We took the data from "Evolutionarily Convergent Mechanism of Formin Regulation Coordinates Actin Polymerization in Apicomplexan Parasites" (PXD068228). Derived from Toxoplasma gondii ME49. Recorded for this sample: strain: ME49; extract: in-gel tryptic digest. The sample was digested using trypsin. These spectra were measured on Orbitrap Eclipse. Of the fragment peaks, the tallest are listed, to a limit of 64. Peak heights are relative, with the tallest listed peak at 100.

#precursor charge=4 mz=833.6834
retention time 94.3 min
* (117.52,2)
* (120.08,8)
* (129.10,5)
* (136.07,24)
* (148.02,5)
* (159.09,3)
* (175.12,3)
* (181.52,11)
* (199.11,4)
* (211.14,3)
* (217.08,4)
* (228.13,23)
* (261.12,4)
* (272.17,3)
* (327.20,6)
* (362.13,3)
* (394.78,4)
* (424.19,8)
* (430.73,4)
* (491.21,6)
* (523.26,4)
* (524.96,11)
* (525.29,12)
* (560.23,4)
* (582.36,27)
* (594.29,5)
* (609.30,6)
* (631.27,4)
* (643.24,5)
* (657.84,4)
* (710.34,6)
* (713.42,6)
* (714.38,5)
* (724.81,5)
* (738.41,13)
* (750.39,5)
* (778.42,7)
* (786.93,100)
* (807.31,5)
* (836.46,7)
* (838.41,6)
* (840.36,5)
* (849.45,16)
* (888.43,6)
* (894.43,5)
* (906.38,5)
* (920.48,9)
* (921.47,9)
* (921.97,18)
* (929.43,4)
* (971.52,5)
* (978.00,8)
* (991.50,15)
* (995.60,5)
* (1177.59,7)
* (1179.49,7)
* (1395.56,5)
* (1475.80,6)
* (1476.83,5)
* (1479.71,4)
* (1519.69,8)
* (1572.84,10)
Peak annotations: y15++ = 786.93 | y5 = 582.36 | imm Y = 136.07 | b2 = 228.13 | b7 = 849.45 | y14++ = 738.41 | y15+++ isotope = 525.29 | y15+++ = 524.96 | y15 = 1572.84 | b8 = 920.48 | internal-PYY = 424.19 | y15-NH3++ = 778.42 | y16++ = 836.46 | y14 = 1475.80 | internal-PTYE = 491.21 | b3 = 327.20 | internal-PYYVA = 594.29 | b6 = 750.39 | y1-H2O = 129.10 | internal-PY = 261.12 | b13-H2O = 1479.71 | internal-VPYY = 523.26 | internal-PT = 199.11 | internal-ES = 217.08
Peptide call: INVPYYVAPTYESYVPPGGTVITHMPPQIK
Posterior probability: 0.90
Alternatives: nothing close
PTMs: none
Formula: C157H235N35O43S
Monoisotopic mass: 3330.6999 Da
Error: +1.4 ppm
Explained intensity: 59%
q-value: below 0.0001
Species: Toxoplasma gondii
Precursor neutral mass: 3330.704 Da
Order not shown by the fragments: I1-N2, P4-Y6, P9-Y14, P17-M25, P26-K30